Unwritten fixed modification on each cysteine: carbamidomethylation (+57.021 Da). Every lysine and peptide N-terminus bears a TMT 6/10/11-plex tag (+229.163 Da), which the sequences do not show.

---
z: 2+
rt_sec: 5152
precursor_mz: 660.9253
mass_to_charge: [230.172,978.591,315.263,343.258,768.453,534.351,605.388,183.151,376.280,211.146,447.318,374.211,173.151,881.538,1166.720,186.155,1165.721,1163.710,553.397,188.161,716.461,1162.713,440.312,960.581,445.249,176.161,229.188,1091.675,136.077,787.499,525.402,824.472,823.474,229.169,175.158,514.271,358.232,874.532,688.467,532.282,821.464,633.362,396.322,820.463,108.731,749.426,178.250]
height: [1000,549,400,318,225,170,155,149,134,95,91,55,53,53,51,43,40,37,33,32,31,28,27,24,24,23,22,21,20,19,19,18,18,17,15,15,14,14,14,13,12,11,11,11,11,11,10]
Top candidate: IPIYASAK
Estimated confidence: 99%
Calculated monoisotopic mass: 1319.8219 Da
Precursor error: +10.7 ppm
Matched intensity: 87%
Cleavages seen: 7 of 7
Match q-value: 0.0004
Source protein: Beta-lactamase domain protein (Dhaf_4916, B8G0H4)
Peak identities: 136.077 imm(Y) | 183.151 int. PI-CO | 211.146 int. PI | 230.172 cleaved tag | 315.263 a1 | 343.258 b1 | 374.211 int. PIY | 376.280 y1 | 440.312 b2 | 445.249 int. PIYA | 447.318 y2 | 525.402 a3 | 532.282 int. PIYAS | 534.351 y3 | 553.397 b3 | 605.388 y4 | 688.467 a4 | 716.461 b4 | 768.453 y5 | 787.499 b5 | 874.532 b6 | 881.538 y6 | 960.581 y7-H2O | 978.591 y7

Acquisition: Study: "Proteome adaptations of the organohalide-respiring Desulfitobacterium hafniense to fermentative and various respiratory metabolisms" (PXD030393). Organism of origin: Desulfitobacterium hafniense DCB-2. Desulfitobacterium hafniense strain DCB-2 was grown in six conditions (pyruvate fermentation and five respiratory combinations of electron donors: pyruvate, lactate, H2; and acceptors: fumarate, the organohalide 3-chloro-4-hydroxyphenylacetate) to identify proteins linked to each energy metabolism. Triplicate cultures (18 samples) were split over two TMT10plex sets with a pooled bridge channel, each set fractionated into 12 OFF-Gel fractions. The sample: strain: DCB-2; material: cells; extract: OFF-Gel peptide fraction; fraction: 12. Proteolysis: trypsin. Acquisition details: instrument Orbitrap Fusion Lumos, fragmentation HCD.